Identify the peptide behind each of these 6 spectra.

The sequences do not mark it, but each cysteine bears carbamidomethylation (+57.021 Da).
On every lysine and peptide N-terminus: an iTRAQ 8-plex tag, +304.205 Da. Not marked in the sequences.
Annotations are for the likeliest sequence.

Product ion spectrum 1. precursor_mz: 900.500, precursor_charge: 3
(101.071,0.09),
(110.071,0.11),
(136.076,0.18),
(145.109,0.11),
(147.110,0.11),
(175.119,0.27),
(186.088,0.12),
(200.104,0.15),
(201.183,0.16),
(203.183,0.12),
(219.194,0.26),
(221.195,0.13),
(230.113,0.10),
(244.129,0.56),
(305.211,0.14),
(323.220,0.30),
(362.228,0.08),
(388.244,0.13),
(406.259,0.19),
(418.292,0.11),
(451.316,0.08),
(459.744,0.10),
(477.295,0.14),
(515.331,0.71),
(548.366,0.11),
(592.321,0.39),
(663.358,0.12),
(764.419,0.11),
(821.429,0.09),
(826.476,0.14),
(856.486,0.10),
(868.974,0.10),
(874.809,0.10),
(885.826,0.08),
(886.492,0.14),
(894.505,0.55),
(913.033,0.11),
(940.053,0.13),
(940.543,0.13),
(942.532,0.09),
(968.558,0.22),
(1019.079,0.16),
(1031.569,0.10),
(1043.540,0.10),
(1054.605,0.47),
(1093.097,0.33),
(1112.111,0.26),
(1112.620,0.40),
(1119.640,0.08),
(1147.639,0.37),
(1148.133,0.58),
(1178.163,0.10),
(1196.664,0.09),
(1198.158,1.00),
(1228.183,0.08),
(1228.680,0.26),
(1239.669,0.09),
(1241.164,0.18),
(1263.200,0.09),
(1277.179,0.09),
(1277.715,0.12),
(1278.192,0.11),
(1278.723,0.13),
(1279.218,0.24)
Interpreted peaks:
* 175.119 = y_1 +R
* 515.331 = y_5
* 826.476 = y_8 +PVD
* 940.053 = y_18²⁺
* 968.558 = y_19²⁺ +G
* 1019.079 = y_20²⁺ +T
* 1054.605 = y_21²⁺ +A
* 1112.111 = y_22²⁺ +D
* 1147.639 = y_23²⁺ +A
* 406.259 = b_1 +T
* 477.295 = b_2 +A
* 592.321 = b_3 +D
* 663.358 = b_4 +A
* 764.419 = b_5 +T
* 821.429 = b_6 +G
* 1031.569 = b_8 +PL
* 1093.097 = b_19²⁺
* 1178.163 = b_21²⁺ +GL
* 1263.200 = b_23²⁺ +VA
* 1112.620 = b_9-H2O
* 894.505 = precursor-H2O³⁺
* 186.088 = internal-AN
* 230.113 = internal-ATG
* 305.211 = tag ion
* 1148.133 = y_23²⁺ isotope
Match: TADATGPLVIANAAFRPVDGLVAR
P(correct): 90%

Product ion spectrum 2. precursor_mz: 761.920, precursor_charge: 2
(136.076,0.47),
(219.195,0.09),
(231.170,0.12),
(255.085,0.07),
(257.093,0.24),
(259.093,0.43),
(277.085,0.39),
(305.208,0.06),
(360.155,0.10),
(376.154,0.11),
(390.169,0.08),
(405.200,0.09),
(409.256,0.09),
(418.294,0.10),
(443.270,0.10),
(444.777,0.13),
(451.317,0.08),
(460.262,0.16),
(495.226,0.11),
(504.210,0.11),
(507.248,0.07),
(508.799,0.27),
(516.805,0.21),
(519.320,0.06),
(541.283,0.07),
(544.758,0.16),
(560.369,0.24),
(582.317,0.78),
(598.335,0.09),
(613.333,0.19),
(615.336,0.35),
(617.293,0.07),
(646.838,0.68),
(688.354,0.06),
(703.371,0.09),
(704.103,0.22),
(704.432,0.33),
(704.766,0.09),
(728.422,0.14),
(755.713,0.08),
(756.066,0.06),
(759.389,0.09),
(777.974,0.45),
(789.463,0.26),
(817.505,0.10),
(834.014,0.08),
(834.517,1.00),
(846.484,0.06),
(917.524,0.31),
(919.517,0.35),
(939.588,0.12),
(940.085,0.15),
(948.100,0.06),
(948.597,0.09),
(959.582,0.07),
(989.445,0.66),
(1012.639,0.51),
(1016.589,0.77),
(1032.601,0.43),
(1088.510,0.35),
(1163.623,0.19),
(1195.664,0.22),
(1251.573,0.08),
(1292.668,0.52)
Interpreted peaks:
* 231.170 = y_2 +IV
* 507.248 = y_4 +M[Oxidation]E
* 418.294 = b_1 +L
* 789.463 = b_4 +EEI
* 846.484 = b_5 +G
* 917.524 = b_6 +A
* 1016.589 = b_7 +V
* 1163.623 = b_8 +M[Oxidation]
* 1292.668 = b_9 +E
Match: LEEIGAVM[Oxidation]EIV
P(correct): 99%

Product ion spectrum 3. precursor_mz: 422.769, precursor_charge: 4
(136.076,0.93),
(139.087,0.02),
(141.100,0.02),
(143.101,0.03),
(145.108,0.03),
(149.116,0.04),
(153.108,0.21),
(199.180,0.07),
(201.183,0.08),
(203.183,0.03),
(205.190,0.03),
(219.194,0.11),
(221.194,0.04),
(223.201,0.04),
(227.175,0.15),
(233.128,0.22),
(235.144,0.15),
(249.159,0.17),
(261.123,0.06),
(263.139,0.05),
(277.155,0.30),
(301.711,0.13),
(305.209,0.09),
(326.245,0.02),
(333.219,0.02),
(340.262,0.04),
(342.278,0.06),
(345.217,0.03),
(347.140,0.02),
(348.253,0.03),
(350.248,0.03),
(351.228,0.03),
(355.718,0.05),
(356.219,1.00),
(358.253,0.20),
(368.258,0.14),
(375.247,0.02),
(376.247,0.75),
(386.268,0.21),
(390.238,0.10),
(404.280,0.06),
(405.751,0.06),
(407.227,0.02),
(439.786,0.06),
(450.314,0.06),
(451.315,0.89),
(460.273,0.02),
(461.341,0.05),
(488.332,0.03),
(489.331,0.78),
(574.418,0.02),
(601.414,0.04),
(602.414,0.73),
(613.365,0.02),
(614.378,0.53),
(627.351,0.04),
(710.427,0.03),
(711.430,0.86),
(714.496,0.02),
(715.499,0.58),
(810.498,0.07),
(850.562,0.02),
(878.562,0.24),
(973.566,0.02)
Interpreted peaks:
* 451.315 = y_1 +K
* 614.378 = y_2 +Y
* 711.430 = y_3 +P
* 356.219 = y_3²⁺
* 810.498 = y_4 +V
* 405.751 = y_4²⁺
* 973.566 = y_5 +Y
* 376.247 = b_1 +A
* 489.331 = b_2 +I
* 602.414 = b_3 +I
* 715.499 = b_4 +L
* 878.562 = b_5 +Y
* 348.253 = a_1
* 461.341 = a_2
* 574.418 = a_3
* 850.562 = a_5
* 199.180 = internal-II-CO
* 227.175 = internal-II
* 233.128 = internal-PY-CO
* 235.144 = internal-YV-CO
* 249.159 = internal-LY-CO
* 261.123 = internal-PY
* 263.139 = internal-YV
* 277.155 = internal-LY
* 390.238 = internal-ILY
* 136.076 = immonium Y
* 305.209 = tag ion
Match: AIILYVPYK
P(correct): 99%

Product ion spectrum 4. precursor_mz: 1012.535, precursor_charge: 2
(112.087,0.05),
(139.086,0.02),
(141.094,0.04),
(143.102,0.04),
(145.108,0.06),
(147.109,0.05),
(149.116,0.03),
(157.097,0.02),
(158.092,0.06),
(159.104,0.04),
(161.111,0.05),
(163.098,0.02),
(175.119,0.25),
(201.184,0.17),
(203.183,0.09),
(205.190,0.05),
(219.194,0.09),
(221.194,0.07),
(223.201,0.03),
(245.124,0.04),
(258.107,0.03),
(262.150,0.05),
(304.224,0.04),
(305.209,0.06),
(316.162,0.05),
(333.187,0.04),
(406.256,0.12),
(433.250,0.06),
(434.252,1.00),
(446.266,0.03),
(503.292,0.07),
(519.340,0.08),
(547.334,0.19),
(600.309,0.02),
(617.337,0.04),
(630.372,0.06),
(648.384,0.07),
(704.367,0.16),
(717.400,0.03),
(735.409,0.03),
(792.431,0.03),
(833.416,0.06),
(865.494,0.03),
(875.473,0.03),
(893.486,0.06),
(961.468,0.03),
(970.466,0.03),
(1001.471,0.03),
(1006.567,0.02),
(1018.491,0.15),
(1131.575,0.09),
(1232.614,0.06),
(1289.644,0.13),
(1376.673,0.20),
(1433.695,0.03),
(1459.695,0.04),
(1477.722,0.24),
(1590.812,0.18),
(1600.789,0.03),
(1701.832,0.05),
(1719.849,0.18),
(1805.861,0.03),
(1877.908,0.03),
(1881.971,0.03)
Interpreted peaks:
* 175.119 = y_1 +R
* 262.150 = y_2 +S
* 333.187 = y_3 +A
* 446.266 = y_4 +L
* 503.292 = y_5 +G
* 617.337 = y_6 +N
* 704.367 = y_7 +S
* 833.416 = y_8 +E
* 961.468 = y_9 +Q
* 1018.491 = y_10 +G
* 1131.575 = y_11 +L
* 1232.614 = y_12 +T
* 1289.644 = y_13 +G
* 1376.673 = y_14 +S
* 1477.722 = y_15 +T
* 1590.812 = y_16 +I
* 434.252 = b_1 +E
* 547.334 = b_2 +I
* 648.384 = b_3 +T
* 735.409 = b_4 +S
* 792.431 = b_5 +G
* 893.486 = b_6 +T
* 1006.567 = b_7 +L
* 158.092 = y_1-NH3
* 245.124 = y_2-NH3
* 316.162 = y_3-NH3
* 600.309 = y_6-NH3
* 1001.471 = y_10-NH3
* 1459.695 = y_15-H2O
* 630.372 = b_3-H2O
* 717.400 = b_4-H2O
* 875.473 = b_6-H2O
* 406.256 = a_1
* 519.340 = a_2
* 865.494 = a_6
* 258.107 = internal-QE
* 112.087 = immonium R-NH3
Match: EITSGTLGQESNGLASR
P(correct): 99%

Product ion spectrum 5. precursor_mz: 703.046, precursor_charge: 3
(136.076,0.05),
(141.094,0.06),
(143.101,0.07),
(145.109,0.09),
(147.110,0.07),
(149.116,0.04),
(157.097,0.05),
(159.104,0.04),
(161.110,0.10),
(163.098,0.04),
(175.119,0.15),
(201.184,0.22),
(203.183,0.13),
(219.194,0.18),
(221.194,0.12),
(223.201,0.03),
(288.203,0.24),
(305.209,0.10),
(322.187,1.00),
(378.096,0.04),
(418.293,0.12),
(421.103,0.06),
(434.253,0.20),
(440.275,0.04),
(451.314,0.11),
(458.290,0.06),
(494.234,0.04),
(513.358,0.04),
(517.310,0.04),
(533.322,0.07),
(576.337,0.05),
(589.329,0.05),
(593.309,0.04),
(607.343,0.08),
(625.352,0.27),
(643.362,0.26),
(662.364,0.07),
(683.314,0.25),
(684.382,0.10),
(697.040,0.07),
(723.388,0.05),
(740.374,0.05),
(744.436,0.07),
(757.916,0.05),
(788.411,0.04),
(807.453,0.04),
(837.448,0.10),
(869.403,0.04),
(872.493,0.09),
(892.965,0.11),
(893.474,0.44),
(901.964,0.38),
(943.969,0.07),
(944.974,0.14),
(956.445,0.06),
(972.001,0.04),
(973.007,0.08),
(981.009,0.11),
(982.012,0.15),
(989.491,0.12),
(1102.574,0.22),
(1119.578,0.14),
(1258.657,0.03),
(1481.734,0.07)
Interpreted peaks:
* 175.119 = y_1 +R
* 322.187 = y_2 +F
* 494.234 = y_4 +GD
* 593.309 = y_5 +V
* 740.374 = y_6 +F
* 869.403 = y_7 +E
* 956.445 = y_8 +S
* 723.388 = y_10²⁺ +GK
* 837.448 = y_12²⁺ +VE
* 434.253 = b_1 +E
* 533.322 = b_2 +V
* 662.364 = b_3 +E
* 684.382 = b_7²⁺
* 757.916 = b_8²⁺ +F
* 807.453 = b_9²⁺ +V
* 893.474 = b_11²⁺ +GD
* 697.040 = precursor-H2O³⁺
* 305.209 = tag ion
Match: EVEGKSEFVGDFR
P(correct): 99%

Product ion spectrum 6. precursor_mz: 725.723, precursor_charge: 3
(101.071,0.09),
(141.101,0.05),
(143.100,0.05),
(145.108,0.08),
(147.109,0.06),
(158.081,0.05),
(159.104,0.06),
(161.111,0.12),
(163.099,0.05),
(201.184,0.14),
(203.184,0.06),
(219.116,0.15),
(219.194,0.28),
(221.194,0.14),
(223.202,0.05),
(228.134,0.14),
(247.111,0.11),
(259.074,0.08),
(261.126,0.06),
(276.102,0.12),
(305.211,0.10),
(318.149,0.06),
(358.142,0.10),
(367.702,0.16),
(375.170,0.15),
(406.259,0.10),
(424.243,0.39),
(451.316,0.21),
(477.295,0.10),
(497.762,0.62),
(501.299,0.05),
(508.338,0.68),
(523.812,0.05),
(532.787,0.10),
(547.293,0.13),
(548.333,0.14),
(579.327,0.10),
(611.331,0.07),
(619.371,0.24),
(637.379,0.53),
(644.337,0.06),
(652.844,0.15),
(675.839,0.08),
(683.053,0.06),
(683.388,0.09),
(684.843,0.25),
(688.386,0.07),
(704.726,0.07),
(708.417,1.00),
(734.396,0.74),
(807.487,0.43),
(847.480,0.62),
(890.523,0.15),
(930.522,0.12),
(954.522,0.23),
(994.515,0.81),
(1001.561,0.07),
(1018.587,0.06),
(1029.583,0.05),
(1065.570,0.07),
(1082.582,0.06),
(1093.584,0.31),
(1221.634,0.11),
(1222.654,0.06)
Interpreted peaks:
* 451.316 = y_1 +K
* 508.338 = y_2 +G
* 637.379 = y_3 +E
* 708.417 = y_4 +A
* 807.487 = y_5 +V
* 954.522 = y_6 +M[Oxidation]
* 1082.582 = y_7 +Q
* 406.259 = b_1 +T
* 477.295 = b_2 +A
* 548.333 = b_3 +A
* 619.371 = b_4 +A
* 734.396 = b_5 +D
* 847.480 = b_6 +L
* 994.515 = b_7 +M[Oxidation]
* 1093.584 = b_8 +V
* 1221.634 = b_9 +Q
* 890.523 = y_6-CH4SO
* 1018.587 = y_7-CH4SO
* 532.787 = y_7-H2O²⁺
* 930.522 = b_7-CH4SO
* 1029.583 = b_8-CH4SO
* 219.116 = internal-M[Oxidation]V-CO
* 228.134 = internal-VQ
* 247.111 = internal-M[Oxidation]V
* 261.126 = internal-LM[Oxidation]
* 276.102 = internal-QM[Oxidation]
* 318.149 = internal-M[Oxidation]VA
* 375.170 = internal-M[Oxidation]VQ
* 101.071 = immonium Q
* 305.211 = tag ion
Match: TAAADLM[Oxidation]VQM[Oxidation]VAEGK
P(correct): 99%

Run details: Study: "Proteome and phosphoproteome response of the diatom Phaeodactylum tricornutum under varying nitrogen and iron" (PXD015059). Sample organism: Phaeodactylum tricornutum. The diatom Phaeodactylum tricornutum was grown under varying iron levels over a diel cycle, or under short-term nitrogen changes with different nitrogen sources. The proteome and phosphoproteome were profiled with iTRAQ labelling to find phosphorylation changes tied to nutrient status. The peptides come from proteins digested with trypsin. Instrument used: LTQ Orbitrap Velos.